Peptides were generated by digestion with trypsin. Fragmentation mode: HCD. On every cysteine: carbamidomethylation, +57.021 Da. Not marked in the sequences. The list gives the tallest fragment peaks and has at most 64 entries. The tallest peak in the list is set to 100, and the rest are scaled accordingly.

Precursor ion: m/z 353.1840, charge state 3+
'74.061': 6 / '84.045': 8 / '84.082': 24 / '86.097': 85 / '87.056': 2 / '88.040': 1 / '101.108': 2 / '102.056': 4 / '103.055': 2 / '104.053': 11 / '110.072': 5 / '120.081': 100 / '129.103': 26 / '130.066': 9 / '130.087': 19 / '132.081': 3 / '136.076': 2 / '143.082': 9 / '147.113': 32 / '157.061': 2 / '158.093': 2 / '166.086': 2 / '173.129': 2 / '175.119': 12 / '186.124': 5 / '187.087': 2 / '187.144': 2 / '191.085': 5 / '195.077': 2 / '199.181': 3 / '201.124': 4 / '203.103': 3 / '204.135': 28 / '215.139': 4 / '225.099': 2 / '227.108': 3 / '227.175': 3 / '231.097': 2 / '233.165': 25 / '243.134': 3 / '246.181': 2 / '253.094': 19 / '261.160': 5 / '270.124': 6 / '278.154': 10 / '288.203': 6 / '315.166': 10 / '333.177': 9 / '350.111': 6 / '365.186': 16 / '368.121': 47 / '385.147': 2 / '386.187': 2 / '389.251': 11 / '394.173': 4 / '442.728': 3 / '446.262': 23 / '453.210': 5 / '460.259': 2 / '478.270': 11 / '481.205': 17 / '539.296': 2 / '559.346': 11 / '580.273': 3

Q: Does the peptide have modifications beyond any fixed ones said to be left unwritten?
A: Modifications to report: none.

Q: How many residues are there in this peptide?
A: Residue count: 9.

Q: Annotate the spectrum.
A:
147.113: y1+ +K
74.061: y1++
278.154: y2+ +M
365.186: y3+ +S
478.270: y4+ +L
253.094: b2+ +DH
368.121: b3+ +D
481.205: b4+ +I
580.273: b5+ +V
129.103: y1-H2O+
130.087: y1-NH3+
460.259: y4-H2O+
350.111: b3-H2O+
88.040: a1+
225.099: a2+
453.210: a4+
173.129: int LS-CO
201.124: int LS
84.082: immonium K-NH3
86.097: immonium L/I
101.108: immonium K
104.053: immonium M
110.072: immonium H

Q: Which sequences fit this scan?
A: DHDIVLSMK
ID confidence: 99%